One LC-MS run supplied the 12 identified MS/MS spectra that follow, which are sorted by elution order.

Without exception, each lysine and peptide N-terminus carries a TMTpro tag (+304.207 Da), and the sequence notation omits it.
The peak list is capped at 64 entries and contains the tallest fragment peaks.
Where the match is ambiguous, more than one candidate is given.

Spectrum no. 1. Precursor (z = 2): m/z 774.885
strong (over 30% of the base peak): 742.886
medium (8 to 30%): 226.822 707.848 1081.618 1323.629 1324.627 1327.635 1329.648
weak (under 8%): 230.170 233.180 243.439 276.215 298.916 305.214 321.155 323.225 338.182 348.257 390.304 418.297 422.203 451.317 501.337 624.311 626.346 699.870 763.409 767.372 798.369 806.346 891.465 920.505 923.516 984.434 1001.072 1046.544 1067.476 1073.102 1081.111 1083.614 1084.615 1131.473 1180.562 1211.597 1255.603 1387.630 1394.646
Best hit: LM[Oxidation]GESSGQTYR (90%)
Observed mass: 1547.755 Da
Fragment assignments: y2 +YR 338.182; y5 +GQT 624.311; y7 +SS 798.369; y9 +GE 984.434; y10 +M[Oxidation] 1131.473; b1 +L 418.297; b9 1211.597; y2-NH3 321.155; y3-NH3 422.203; y10-CH4SO 1067.476; b2-CH4SO 501.337; b8-CH4SO 1046.544; a1 390.304; p-CH4SO++ 742.886; intact tag 305.214

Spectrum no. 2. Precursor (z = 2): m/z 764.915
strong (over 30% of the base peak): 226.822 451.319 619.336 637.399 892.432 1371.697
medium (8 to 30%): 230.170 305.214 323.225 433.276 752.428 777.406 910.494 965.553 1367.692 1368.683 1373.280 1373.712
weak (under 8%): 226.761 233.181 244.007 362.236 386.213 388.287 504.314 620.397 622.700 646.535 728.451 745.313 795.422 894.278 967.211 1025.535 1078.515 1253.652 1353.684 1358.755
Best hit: GAADGTDWK (99%)
Observed mass: 1527.815 Da
Fragment assignments: y1 +K 451.319; y2 +W 637.399; y3 +D 752.428; y5 +GT 910.494; y6 +D 1025.535; b1 +G 362.236; b2 +A 433.276; b3 +A 504.314; b4 +D 619.336; b6 +GT 777.406; b7 +D 892.432; b8 +W 1078.515; intact tag 305.214

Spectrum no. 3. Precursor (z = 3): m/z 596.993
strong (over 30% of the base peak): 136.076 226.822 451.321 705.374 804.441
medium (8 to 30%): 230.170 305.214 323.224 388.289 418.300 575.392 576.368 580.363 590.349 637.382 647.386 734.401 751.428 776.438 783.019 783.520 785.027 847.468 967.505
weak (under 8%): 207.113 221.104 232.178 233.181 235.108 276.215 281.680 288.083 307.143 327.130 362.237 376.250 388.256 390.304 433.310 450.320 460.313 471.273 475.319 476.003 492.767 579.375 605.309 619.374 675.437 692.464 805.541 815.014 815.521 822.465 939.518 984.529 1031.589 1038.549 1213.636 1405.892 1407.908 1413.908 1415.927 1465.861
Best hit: IGDDVYANGEK (99%)
Observed mass: 1787.957 Da
Fragment assignments: y1 +K 451.321; y2 +E 580.363; y3 +G 637.382; y4 +N 751.428; y5 +A 822.465; b1 +I 418.300; b2 +G 475.319; b3 +D 590.349; b4 +D 705.374; b5 +V 804.441; b6 +Y 967.505; b7 +A 1038.549; y1-H2O 433.310; y2-H2O++ 281.680; y3-H2O 619.374; y4-NH3 734.401; a1 390.304; a6 939.518; internal-YA-CO 207.113; internal-YA 235.108; internal-GDD 288.083; immonium Y 136.076; intact tag 305.214
Probably mixed in: TVAVEHAEPVYLR, 3+, precursor 596.67. Ions: b3 576.368; y5 647.386; b4 675.437; y7 847.468; y8 984.529

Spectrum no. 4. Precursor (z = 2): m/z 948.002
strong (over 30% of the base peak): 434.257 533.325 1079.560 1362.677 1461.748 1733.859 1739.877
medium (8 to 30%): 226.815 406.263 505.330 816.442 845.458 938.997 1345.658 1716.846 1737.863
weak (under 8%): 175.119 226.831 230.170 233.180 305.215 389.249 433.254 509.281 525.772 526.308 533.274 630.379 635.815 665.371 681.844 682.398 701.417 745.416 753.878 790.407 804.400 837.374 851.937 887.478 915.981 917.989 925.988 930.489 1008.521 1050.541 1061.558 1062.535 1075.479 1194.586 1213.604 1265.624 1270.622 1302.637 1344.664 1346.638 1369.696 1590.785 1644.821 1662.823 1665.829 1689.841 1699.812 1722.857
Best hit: EVPADAYYGVHTLR (99%)
Observed mass: 1893.989 Da
Fragment assignments: y1 +R 175.119; y3 +TL 389.249; y4 +H 526.308; y6 +GV 682.398; y7 +Y 845.458; y8 +Y 1008.521; y9 +A 1079.560; y10 +D 1194.586; y11 +A 1265.624; y12 +P 1362.677; y12++ 681.844; y13 +V 1461.748; b1 +E 434.257; b2 +V 533.325; b3 +P 630.379; b4 +A 701.417; b5 +D 816.442; b6 +A 887.478; b7 +Y 1050.541; b8 +Y 1213.604; b9 +G 1270.622; b10 +V 1369.696; b11++ +H 753.878; b12++ +T 804.400; y4-NH3 509.281; y6-NH3 665.371; y9-H2O 1061.558; y9-NH3 1062.535; y12-H2O 1344.664; y12-NH3 1345.658; b13-H2O++ 851.937; a1 406.263; a2 505.330; p-H2O++ 938.997; intact tag 305.215

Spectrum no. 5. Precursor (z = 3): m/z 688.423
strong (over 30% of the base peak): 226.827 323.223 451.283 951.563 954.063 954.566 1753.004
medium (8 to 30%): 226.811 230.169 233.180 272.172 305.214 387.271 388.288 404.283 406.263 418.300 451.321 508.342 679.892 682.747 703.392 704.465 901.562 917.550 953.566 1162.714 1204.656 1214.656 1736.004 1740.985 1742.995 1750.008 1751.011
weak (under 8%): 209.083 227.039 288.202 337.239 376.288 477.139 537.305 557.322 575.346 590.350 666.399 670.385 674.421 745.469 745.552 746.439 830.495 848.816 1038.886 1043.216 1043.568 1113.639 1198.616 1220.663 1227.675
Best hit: VKNPDFFKR (90%)
Observed mass: 2062.247 Da
Fragment assignments: y4 901.562; y4++ 451.283; y6 +PD 1113.639; y6++ 557.322; y7 +N 1227.675; y8++ +K 830.495; b1 +V 404.283; b5 1162.714; a1 376.288; p-NH3+++ 682.747; intact tag 305.214

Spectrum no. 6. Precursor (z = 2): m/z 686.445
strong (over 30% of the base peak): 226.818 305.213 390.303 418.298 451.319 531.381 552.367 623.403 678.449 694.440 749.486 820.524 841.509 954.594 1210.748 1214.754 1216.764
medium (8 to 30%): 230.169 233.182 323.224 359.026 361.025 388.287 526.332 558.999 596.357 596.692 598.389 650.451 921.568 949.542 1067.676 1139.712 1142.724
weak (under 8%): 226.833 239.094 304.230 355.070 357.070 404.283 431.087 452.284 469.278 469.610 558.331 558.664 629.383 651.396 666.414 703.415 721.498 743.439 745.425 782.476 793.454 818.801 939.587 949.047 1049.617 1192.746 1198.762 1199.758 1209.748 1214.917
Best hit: LLFAATK (99%)
Observed mass: 1370.875 Da
Fragment assignments: y1 +K 451.319; y2 +T 552.367; y3 +A 623.403; y4 +A 694.440; y5 +F 841.509; y6 +L 954.594; b1 +L 418.298; b2 +L 531.381; b3 +F 678.449; b4 +A 749.486; b5 +A 820.524; b6 +T 921.568; a1 390.303; a3 650.451; intact tag 305.213

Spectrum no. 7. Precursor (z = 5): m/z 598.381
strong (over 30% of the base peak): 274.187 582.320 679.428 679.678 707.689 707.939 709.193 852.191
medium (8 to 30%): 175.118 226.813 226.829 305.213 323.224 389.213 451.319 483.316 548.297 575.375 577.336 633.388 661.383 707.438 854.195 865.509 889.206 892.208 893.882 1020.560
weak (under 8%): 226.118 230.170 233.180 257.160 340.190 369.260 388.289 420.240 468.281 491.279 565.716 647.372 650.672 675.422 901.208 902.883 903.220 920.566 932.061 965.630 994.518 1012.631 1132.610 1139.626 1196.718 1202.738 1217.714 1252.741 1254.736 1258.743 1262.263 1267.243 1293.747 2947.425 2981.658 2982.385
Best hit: KIDAIIKPFKLDDVR (99%)
Observed mass: 2986.869 Da
Fragment assignments: y1 +R 175.118; y2 +V 274.187; y3 +D 389.213; y8 1293.747; y8++ 647.372; b1++ +K 369.260; b3 +ID 965.630; b3++ 483.316; b5++ +AI 575.375; b7+++ +IK 565.716; y2-NH3 257.160; internal-PFKLDD 1020.560; intact tag 305.213

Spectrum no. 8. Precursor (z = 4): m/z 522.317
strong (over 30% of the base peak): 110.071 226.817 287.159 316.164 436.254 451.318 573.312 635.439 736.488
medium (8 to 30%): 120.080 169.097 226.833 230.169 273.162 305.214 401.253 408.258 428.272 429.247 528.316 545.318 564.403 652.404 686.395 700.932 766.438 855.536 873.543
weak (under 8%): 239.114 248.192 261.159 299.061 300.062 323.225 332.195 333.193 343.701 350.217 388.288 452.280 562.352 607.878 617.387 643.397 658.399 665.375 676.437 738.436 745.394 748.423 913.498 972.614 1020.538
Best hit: MHIPAFLVHTALK (99%)
Observed mass: 2085.239 Da
Fragment assignments: y1 +K 451.318; y2 +L 564.403; y3 +A 635.439; y4 +T 736.488; y5 +H 873.543; y6 +V 972.614; y9++ +AFL 652.404; y10++ +P 700.932; b1 +M 436.254; b2 +H 573.312; b2++ 287.159; b3 +I 686.395; b3++ 343.701; y5-H2O 855.536; y5-H2O++ 428.272; y8-H2O++ 607.878; y9-H2O++ 643.397; a1 408.258; a2 545.318; a3 658.399; internal-PA 169.097; internal-HT 239.114; internal-FL 261.159; internal-PAF 316.164; internal-AFL 332.195; internal-LVH 350.217; internal-IPAF 429.247; internal-PAFLV 528.316; internal-PAFLVH 665.375; immonium H 110.071; immonium F 120.080; intact tag 305.214

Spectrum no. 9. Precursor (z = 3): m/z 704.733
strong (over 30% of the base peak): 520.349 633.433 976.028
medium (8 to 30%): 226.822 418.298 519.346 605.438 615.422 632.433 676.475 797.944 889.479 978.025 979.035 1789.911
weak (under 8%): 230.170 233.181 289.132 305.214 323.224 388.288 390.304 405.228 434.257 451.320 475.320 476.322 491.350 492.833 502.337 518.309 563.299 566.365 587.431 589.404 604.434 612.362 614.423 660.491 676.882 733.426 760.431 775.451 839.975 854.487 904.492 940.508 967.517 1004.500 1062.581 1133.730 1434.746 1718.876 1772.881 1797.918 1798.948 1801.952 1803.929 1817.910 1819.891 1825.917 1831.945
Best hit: EELKDELEIVMR (90%)
Observed mass: 2111.177 Da
Fragment assignments: y3 +VMR 405.228; y4 +I 518.309; y6 +LE 760.431; y7 +E 889.479; y8 +D 1004.500; y10++ +LK 775.451; y11++ +E 839.975; b1 +E 434.257; b2 +E 563.299; b5++ +LKD 612.362; b6++ +E 676.882; b7++ +L 733.426; b8++ +E 797.944; b9++ +I 854.487; y2-NH3 289.132; intact tag 305.214

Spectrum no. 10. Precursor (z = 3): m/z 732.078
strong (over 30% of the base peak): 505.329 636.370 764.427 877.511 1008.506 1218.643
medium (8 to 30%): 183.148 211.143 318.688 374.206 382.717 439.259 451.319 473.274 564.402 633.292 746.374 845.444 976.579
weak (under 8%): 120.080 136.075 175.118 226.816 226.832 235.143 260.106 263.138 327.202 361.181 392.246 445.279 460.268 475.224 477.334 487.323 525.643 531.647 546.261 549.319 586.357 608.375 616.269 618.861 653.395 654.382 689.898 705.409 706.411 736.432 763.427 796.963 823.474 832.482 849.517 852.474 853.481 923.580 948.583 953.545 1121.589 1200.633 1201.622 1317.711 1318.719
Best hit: SLMQLVPIYVLSANGER (99%)
Observed mass: 2193.212 Da
Fragment assignments: y1 +R 175.118; y3 +GE 361.181; y4 +N 475.224; y5 +A 546.261; y6 +S 633.292; y7 +L 746.374; y8 +V 845.444; y9 +Y 1008.506; y10 +I 1121.589; y11 +P 1218.643; y12 +V 1317.711; b1 +S 392.246; b2 +L 505.329; b3 +M 636.370; b4 +Q 764.427; b5 +L 877.511; b6 +V 976.579; y6-NH3 616.269; y11-H2O 1200.633; y11-NH3 1201.622; b2-H2O 487.323; a2 477.334; a3 608.375; a4 736.432; a5 849.517; a6 948.583; internal-PI-CO 183.148; internal-PI 211.143; internal-YV-CO 235.143; internal-MQ 260.106; internal-YV 263.138; internal-PIY 374.206; internal-VPIY 473.274; internal-PIYVL 586.357; immonium Y 136.075; y12 13C 1318.719

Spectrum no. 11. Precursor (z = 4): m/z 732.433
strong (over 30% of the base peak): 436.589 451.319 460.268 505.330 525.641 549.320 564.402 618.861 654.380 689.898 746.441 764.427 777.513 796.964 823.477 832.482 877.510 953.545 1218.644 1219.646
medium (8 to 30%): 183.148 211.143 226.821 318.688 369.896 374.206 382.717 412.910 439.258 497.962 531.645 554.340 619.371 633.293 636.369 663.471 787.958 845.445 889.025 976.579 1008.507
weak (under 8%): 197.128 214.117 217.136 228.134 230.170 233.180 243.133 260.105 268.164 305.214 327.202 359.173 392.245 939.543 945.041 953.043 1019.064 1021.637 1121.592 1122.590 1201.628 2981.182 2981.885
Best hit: AGNKGAEAALTALEMINVLK (99%)
Observed mass: 2925.703 Da
Fragment assignments: y1 +K 451.319; y2 +L 564.402; y3 +V 663.471; y4 +N 777.513; y6 +MI 1021.637; b6++ 554.340; b7++ +E 618.861; b8++ +A 654.380; b9++ +A 689.898; b10++ +L 746.441; b11++ +T 796.964; b12++ +A 832.482; b13++ +L 889.025; b14++ +E 953.545; b15++ +M 1019.064; b11-H2O++ 787.958; b12-H2O++ 823.477; b14-NH3++ 945.041; internal-NV 214.117; internal-IN 228.134; internal-LE 243.133; internal-INV 327.202; internal-MIN 359.173; intact tag 305.214
Probably mixed in: SLMQLVPIYVLSANGER, 3+, precursor 732.08. Ions: b2 505.330; y6 633.293; b3 636.369; b4 764.427; y8 845.445; b5 877.510; b6 976.579; y9 1008.507; y10 1121.592; y11 1218.644

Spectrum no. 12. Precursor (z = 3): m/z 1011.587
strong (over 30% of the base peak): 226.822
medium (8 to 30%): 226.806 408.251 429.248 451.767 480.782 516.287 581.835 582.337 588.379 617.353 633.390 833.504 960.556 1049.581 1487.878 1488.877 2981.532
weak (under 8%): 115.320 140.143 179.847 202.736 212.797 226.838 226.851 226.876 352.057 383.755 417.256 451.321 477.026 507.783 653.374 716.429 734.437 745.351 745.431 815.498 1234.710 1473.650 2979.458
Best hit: SGALTVSEIAAAGLPALFVPFQHK (90%)
Observed mass: 3031.739 Da
Fragment assignments: y1 +K 451.321; y2 +H 588.379; y3 +Q 716.429; y5 +PF 960.556; y5++ 480.782; y10 1487.878; b4 633.390; b5 +T 734.437; b6 +V 833.504; b8 +SE 1049.581; b6-H2O 815.498; internal-PALF 429.248; y10 13C 1488.877

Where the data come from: The protease used was trypsin. Data were collected on Orbitrap Fusion Lumos.